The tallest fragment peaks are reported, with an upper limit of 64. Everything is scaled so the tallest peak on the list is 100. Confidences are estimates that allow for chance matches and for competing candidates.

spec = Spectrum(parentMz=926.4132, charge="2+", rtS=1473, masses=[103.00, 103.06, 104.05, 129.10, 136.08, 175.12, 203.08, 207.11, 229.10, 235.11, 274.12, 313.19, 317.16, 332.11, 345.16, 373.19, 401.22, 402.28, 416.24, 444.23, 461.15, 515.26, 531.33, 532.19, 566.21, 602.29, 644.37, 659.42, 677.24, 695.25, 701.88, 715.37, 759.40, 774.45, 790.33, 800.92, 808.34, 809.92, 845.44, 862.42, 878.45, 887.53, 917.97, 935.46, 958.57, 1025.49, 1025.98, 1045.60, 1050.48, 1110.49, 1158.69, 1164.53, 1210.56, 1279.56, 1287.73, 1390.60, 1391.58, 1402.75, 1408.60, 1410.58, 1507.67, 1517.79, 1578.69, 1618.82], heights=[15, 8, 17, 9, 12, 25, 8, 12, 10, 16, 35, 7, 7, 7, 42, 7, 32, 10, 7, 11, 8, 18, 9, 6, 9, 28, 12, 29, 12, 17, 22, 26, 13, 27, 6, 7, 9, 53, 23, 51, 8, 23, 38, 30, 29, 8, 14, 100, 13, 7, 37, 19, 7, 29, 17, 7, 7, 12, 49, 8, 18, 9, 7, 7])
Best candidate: AAMAVEDNDGYLSNPER
Estimated confidence: firm
Modified residues: none
Error: +0.7 ppm
Share of listed intensity explained: 37%
Cleavages seen: 13 of 16
From protein: Cellulase (Celly_0269, F0RH66)
Taxon: Cellulophaga lytica
Neutral mass: 1850.812 Da
Fragment annotation: imm M (104.05), imm Y (136.08), y1 (175.12), b3 (274.12), a4 (317.16), b4 (345.16), internal AMAV (373.19), y3 (401.22), a5 (416.24), b5 (444.23), y4 (515.26), y5 (602.29), y6 (715.37), y7 (878.45), y8 (935.46), y9 (1050.48), y10 (1164.53), y11 (1279.56), y12-NH3 (1391.58), y12 (1408.60), y13 (1507.67)
Another precursor seems to contribute: YATDDEISAIDKEVKR, charge 2, m/z 926.97; its peaks: b2 (235.11), y3 (402.28), y4 (531.33), b5 (566.21), y5 (659.42), b6 (695.25), y6 (774.45), b7 (808.34), y7 (887.53), y8 (958.57), y9 (1045.60), y10 (1158.69), y11 (1287.73), y12 (1402.75), y13 (1517.79)

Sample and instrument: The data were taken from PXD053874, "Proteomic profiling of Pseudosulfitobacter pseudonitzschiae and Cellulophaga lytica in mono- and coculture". Species listed for the study: Cellulophaga lytica and Pseudosulfitobacter pseudonitzschiae. The proteins were cleaved with trypsin. Fragmentation by HCD; spectra measured on Orbitrap Exploris 480.